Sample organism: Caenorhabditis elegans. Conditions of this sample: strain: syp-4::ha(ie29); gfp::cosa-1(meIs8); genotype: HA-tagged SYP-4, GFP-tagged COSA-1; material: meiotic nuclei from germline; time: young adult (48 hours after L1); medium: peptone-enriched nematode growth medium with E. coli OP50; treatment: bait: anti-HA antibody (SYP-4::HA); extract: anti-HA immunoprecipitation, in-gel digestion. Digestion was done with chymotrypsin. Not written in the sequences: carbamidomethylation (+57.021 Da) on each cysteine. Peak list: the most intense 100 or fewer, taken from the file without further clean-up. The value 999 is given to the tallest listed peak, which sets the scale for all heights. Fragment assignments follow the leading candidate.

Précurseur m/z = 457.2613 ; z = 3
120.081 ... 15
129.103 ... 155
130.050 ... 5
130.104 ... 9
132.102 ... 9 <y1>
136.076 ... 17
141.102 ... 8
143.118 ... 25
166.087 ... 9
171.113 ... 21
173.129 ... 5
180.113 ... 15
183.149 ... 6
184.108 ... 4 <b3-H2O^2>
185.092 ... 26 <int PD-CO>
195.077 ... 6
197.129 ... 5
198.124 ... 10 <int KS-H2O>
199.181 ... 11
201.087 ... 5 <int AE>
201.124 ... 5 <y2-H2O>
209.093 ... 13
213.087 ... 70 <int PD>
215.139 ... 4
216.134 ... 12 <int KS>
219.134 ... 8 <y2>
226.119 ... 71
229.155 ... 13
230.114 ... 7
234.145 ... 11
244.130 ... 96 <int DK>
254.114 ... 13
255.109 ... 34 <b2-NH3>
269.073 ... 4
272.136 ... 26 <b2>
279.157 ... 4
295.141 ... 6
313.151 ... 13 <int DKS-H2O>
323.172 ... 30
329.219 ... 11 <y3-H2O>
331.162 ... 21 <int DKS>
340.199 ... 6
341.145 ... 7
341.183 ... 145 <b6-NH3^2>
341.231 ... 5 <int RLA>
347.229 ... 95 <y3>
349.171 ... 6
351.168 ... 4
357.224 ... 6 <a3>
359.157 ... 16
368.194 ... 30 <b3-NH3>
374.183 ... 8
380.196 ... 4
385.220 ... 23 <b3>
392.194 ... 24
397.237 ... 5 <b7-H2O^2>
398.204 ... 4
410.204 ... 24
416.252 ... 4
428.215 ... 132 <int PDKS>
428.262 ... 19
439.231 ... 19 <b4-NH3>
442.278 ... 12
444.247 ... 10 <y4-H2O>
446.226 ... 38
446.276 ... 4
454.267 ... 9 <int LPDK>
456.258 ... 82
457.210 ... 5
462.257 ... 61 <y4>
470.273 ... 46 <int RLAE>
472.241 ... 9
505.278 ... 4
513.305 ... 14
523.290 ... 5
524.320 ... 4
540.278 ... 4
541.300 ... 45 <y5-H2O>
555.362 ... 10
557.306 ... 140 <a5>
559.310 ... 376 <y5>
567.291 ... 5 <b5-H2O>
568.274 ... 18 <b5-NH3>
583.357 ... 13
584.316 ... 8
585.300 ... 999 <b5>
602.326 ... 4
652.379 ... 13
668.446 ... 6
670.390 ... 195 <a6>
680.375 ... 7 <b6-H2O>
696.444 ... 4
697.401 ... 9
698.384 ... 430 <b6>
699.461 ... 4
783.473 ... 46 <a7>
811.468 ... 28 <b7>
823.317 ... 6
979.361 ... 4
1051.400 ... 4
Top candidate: DRLAEILPDKSL
ID confidence: confident
Elemental formula: C60H104N16O20 | Calculated monoisotopic mass: 1368.7613 Da | Backbone bonds with an ion: 9 of 11 | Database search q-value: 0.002 | Organism: Caenorhabditis elegans | Observed mass: 1368.762 Da | Order not fixed by the main ion series: D1-R2, A4-E5